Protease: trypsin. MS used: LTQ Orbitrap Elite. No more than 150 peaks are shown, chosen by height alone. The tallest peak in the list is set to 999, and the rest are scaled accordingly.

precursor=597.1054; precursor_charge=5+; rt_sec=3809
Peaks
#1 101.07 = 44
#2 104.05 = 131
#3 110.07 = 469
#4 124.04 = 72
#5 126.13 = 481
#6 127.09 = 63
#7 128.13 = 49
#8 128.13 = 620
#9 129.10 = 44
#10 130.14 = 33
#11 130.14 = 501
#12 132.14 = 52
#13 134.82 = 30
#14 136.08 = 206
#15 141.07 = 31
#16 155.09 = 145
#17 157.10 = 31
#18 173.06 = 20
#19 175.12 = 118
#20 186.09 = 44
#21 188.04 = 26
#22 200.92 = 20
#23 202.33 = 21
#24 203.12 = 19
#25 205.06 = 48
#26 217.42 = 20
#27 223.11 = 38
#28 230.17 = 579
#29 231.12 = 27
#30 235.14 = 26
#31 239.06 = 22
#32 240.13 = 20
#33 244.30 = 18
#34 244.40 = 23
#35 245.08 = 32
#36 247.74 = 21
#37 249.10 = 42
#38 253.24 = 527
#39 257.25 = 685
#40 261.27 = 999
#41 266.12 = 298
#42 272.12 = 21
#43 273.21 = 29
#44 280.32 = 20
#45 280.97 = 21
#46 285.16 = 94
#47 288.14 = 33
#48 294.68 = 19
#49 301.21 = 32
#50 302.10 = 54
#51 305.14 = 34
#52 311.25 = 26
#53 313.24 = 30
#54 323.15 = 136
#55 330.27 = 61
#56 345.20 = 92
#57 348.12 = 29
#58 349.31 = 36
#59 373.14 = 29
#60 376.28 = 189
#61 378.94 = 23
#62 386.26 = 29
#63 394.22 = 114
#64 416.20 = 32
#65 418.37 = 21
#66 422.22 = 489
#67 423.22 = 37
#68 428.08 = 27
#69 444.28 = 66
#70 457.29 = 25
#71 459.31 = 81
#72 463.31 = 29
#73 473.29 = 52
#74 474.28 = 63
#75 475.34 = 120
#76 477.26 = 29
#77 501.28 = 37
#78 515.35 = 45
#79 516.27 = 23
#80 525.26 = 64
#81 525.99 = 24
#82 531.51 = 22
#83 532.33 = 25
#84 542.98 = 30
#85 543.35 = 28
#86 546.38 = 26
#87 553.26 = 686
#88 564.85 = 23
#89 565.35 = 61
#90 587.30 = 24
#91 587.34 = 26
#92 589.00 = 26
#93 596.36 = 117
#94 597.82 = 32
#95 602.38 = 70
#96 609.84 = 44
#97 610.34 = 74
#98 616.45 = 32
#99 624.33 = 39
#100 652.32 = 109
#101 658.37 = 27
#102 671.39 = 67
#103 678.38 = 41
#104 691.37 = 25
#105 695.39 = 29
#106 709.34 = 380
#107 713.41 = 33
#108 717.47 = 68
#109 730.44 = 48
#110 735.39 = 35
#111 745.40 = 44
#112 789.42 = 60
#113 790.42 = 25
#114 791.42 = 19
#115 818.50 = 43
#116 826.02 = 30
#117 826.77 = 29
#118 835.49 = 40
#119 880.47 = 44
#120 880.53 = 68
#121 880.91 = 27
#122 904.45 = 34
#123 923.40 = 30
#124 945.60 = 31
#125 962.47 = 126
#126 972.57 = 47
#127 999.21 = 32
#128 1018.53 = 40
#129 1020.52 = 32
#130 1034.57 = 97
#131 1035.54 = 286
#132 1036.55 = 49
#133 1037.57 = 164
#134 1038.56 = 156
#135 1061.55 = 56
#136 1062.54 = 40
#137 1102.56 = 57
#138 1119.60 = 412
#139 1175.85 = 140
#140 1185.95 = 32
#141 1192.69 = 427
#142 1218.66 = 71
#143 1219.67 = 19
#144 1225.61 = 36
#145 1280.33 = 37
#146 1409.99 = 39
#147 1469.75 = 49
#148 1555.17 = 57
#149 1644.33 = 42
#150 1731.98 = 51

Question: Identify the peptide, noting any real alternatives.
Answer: HQGVMVGM(ox)GQK(tmt)DSYVGDEAQSK(tmt)R (confident)

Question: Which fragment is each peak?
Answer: 101.07 imm(Q), 104.05 imm(M), 110.07 imm(H), 126.13 tag reporter, 128.13 tag reporter, 128.13 tag reporter, 130.14 tag reporter, 130.14 tag reporter, 136.08 imm(Y), 175.12 y1, 230.17 whole tag, 249.10 b2-NH3, 266.12 b2, 272.12 internal VGD, 285.16 internal QGV, 288.14 internal GVM, 302.10 internal GDE, 305.14 b3-H2O, 323.15 b3, 373.14 internal GDEA, 394.22 a4, 416.20 internal QGVM, 422.22 b4, 423.22 b4+i, 474.28 y6(2+), 515.35 y2-NH3, 525.26 a5, 543.35 internal GQK(tmt), 553.26 b5, 602.38 y3-NH3, 609.84 y9(2+), 624.33 a6, 652.32 b6, 658.37 internal GQK(tmt)D, 691.37 y10(2+), 709.34 b7, 730.44 y4-NH3, 818.50 y5, 1102.56 y8-NH3, 1119.60 y8, 1218.66 y9, 1219.67 y9+i